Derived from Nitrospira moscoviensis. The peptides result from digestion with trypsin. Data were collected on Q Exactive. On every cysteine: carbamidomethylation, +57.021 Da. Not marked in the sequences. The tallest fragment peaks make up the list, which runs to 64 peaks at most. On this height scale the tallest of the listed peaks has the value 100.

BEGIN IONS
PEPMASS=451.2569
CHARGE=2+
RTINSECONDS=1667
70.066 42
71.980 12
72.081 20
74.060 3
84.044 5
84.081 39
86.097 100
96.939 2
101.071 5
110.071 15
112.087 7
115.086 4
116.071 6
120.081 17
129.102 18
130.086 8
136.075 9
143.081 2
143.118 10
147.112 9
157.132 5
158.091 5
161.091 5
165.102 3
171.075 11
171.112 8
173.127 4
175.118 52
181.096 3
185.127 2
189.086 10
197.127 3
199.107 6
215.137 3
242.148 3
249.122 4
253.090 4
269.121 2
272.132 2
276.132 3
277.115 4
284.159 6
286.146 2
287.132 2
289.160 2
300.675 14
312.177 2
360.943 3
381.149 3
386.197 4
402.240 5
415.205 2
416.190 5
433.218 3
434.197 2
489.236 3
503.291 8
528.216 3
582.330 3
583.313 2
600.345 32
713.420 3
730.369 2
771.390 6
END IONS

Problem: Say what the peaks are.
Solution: y1 at 175.118 | y2 at 289.160 | y3 at 402.240 | y4 at 503.291 | y5 at 600.345 | y5++ at 300.675 | y6 at 713.420 | b2 at 189.086 | y1-NH3 at 158.091 | y2-NH3 at 272.132 | y5-H2O at 582.330 | y5-NH3 at 583.313 | b2-H2O at 171.075 | b3-H2O at 284.159 | a2 at 161.091 | PT-CO internal at 171.112 | PT-H2O internal at 181.096 | TL-H2O internal at 197.127 | PT internal at 199.107 | TL internal at 215.137 | imm P at 70.066 | imm T at 74.060 | imm L/I at 86.097 | imm R-NH3 at 112.087

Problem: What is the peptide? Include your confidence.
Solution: STLPTINR 99%

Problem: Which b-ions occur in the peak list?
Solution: b2.

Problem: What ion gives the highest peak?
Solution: The m/z 86.097 peak is imm L/I, meaning the immonium ion of leucine or isoleucine.

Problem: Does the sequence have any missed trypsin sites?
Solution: None.

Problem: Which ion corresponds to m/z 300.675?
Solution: Ion: y5++. m/z: 300.675. Corresponds to the last 5 residues (PTINR), charge 2+.